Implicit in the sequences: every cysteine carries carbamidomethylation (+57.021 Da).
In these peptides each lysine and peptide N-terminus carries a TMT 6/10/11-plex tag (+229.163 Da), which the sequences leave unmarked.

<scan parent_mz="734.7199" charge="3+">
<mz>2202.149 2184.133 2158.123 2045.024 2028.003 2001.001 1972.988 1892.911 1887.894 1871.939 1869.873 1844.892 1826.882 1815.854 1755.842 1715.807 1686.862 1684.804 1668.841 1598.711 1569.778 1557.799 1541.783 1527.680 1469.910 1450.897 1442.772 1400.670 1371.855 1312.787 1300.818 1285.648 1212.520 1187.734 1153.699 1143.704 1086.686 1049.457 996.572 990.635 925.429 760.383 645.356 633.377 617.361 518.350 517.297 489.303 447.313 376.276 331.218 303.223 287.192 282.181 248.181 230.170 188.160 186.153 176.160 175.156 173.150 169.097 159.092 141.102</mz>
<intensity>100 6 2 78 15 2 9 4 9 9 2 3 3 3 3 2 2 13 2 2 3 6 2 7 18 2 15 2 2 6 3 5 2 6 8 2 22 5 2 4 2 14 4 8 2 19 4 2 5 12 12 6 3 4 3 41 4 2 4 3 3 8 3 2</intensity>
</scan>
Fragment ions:
376.28  y1
447.31  y2
518.35  y3
633.38  y4
990.64  y5
1153.70  y6
1442.77  y8
1557.80  y9
1871.94  y11
331.22  b1
517.30  b2
645.36  b3
760.38  b4
1049.46  b6
1212.52  b7
1569.78  b8
1684.80  b9
1755.84  b10
1826.88  b11
1668.84  y10-NH3
303.22  a1
489.30  a2
617.36  a3
1541.78  a8
2202.15  precursor
159.09  immonium W
230.17  tag ion
Interpretation: TWQDCEYKDAAK - 99%
Theoretical neutral mass: 2201.1395 Da; Precursor mass error: -0.8 ppm; Intensity explained: 55%; Backbone bonds with an ion: 10 of 11; Species: Homo sapiens; Precursor neutral mass: 2201.138 Da

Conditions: The specimen is from Homo sapiens. The sample: material: esophageal biopsy; multiplexed: Barrett's esophagus, paired adjacent normal and non-Barrett's control biopsies. Proteolysis was carried out with trypsin. Analysis was carried out on Q Exactive HF-X. Multiply charged fragments may be listed at their singly charged m/z, since the data were charge-deconvoluted.